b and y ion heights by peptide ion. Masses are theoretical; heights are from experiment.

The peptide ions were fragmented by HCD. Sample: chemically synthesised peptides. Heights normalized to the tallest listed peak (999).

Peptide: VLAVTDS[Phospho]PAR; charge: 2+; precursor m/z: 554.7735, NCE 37
175.119	799	y_1
213.160	999	b_2
284.197	360	b_3
343.209	689	y_3
510.207	150	y_4
726.282	320	y_6
825.350	160	y_7
896.387	200	y_8

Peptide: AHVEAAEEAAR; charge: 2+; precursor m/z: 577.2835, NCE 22
175.119	30	y_1
209.103	999	b_2
246.156	30	y_2
308.172	569	b_3
317.193	50	y_3
437.214	170	b_4
446.236	60	y_4
508.251	150	b_5
541.765	280	y_10++
575.278	100	y_5
579.289	90	b_6
646.315	170	y_6
708.331	40	b_7
717.353	210	y_7
837.374	30	b_8
846.395	549	y_8
908.411	20	b_9
945.464	789	y_9
979.448	10	b_10

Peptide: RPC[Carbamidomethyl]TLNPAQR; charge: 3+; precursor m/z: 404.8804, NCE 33
175.119	420	y_1
207.600	60	b_3++
236.137	350	y_4++
254.161	240	b_2
303.178	180	y_2
374.215	300	y_3
414.192	120	b_3
471.267	999	y_4
515.240	529	b_4
585.310	300	y_5
628.324	230	b_5
698.394	30	y_6
742.366	180	b_6

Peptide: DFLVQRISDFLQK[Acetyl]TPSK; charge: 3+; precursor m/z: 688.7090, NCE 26
147.113	20	y_1
234.145	10	y_2
263.103	400	b_2
331.198	190	y_3
365.708	60	y_6++
376.187	240	b_3
380.211	20	b_6++
422.250	60	y_7++
432.245	130	y_4
475.255	50	b_4
480.269	20	b_8++
537.783	50	b_9++
602.351	240	y_5
611.317	70	b_10++
730.409	400	y_6
731.407	140	y_12++
759.415	20	b_6
795.436	609	y_13++
816.941	80	b_13++
843.493	130	y_7
844.970	999	y_14++
867.465	20	b_14++
872.499	40	b_7
901.512	939	y_15++
959.531	100	b_8
990.562	80	y_8
1074.558	190	b_9
1105.589	60	y_9
1192.621	50	y_10
1221.626	220	b_10
1334.710	80	b_11

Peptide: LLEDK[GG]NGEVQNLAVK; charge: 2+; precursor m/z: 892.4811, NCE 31
147.113	410	y_1
227.175	529	b_2
246.181	410	y_2
317.218	659	y_3
356.218	100	b_3
430.302	160	y_4
471.245	100	b_4
544.345	330	y_5
620.812	60	b_10++
657.362	200	y_11++
672.404	470	y_6
677.833	100	b_11++
713.383	350	b_5
714.876	170	y_12++
771.472	460	y_7
779.397	260	y_13++
827.426	110	b_6
835.939	320	y_14++
884.447	120	b_7
900.515	160	y_8
957.536	949	y_9
1013.490	80	b_8
1071.579	999	y_10
1112.558	120	b_9
1240.617	70	b_10
1313.717	130	y_11
1428.744	180	y_12
1557.787	150	y_13

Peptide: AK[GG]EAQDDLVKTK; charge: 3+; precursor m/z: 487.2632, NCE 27
147.113	440	y_1
248.160	360	y_2
294.708	290	y_5++
314.182	290	b_2
321.664	140	b_5++
352.221	290	y_6++
376.255	569	y_3
409.735	210	y_7++
443.225	460	b_3
475.324	999	y_4
509.282	350	y_9++
514.262	420	b_4
573.804	889	y_10++
588.408	539	y_5
642.321	250	b_5
694.873	190	y_11++
703.435	460	y_6
818.462	789	y_7
872.374	460	b_7
985.458	210	b_8

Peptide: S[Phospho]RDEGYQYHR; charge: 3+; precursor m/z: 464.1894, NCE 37
156.593	70	y_2++
175.119	799	y_1
238.124	70	y_3++
312.178	500	y_2
439.134	20	b_3
475.241	999	y_3
534.231	20	y_8++
568.176	40	b_4
603.300	529	y_4
625.198	240	b_5
766.363	40	y_5
788.261	20	b_6
823.385	20	y_6

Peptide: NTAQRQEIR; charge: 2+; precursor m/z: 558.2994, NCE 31
175.119	390	y_1
216.098	160	b_2
287.135	20	b_3
288.203	999	y_2
414.702	20	b_7++
417.246	50	y_3
450.754	20	y_7++
501.278	50	y_8++
545.304	80	y_4
571.295	70	b_5
699.353	50	b_6
828.396	919	b_7
941.480	210	b_8

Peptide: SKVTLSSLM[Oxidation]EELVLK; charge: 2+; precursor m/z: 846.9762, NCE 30
147.113	326	y_1
216.134	825	b_2
260.197	478	y_2
315.203	565	b_3
359.265	130	y_3
416.250	304	b_4
472.349	130	y_4
529.334	261	b_5
601.392	87	y_5
877.470	87	y_7
990.554	130	y_8
1077.586	282	y_9
1164.618	999	y_10
1277.702	282	y_11
1334.687	130	b_12
1378.750	608	y_12
1433.756	87	b_13
1477.818	413	y_13

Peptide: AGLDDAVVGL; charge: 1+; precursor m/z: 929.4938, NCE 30
189.123	50	y_2
242.150	170	b_3
288.192	110	y_3
357.177	729	b_4
472.204	669	b_5
543.241	949	b_6
642.309	999	b_7
741.378	150	b_8

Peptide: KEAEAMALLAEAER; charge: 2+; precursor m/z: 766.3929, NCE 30
175.119	357	y_1
258.145	214	b_2
329.182	285	b_3
375.199	285	y_3
458.225	214	b_4
504.241	143	y_4
529.262	214	b_5
575.278	500	y_5
660.302	214	b_6
688.362	571	y_6
731.339	214	b_7
801.446	642	y_7
844.423	214	b_8
872.484	999	y_8
957.507	143	b_9
1003.524	856	y_9
1074.561	856	y_10
1203.604	357	y_11
1274.641	856	y_12
1403.683	357	y_13

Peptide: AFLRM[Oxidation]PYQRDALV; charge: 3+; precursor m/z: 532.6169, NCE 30
118.086	390	y_1
219.113	110	b_2
231.170	60	y_2
244.653	20	b_4++
318.170	40	b_5++
366.697	20	b_6++
417.234	20	y_4
573.336	30	y_5
590.308	30	b_9++
632.827	80	y_10++
635.333	60	b_5
647.822	470	b_10++
683.340	999	b_11++
689.369	539	y_11++
701.394	170	y_6
739.882	939	b_12++
762.903	100	y_12++
961.510	40	y_8

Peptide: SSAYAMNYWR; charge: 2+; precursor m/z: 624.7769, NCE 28
175.071	120	b_2
175.119	80	y_1
246.108	220	b_3
361.198	110	y_2
409.172	70	b_4
420.695	10	y_6++
480.209	50	b_5
502.226	60	y_7++
524.262	100	y_3
537.745	10	y_8++
638.305	290	y_4
769.345	639	y_5
840.382	999	y_6
1003.445	480	y_7
1074.483	210	y_8
1161.515	10	y_9

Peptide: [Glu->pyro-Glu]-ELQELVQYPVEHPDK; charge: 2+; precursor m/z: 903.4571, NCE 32
147.113	20	y_1
225.123	60	b_2
262.140	30	y_2
353.182	729	b_3
359.193	230	y_3
482.225	999	b_4
496.251	160	y_4
595.309	330	b_5
625.294	50	y_5
694.377	80	b_6
724.362	20	y_6
821.415	350	y_7
822.436	90	b_7
984.479	190	y_8
985.499	80	b_8
1112.537	110	y_9
1211.605	160	y_10
1324.690	40	y_11
1453.732	20	y_12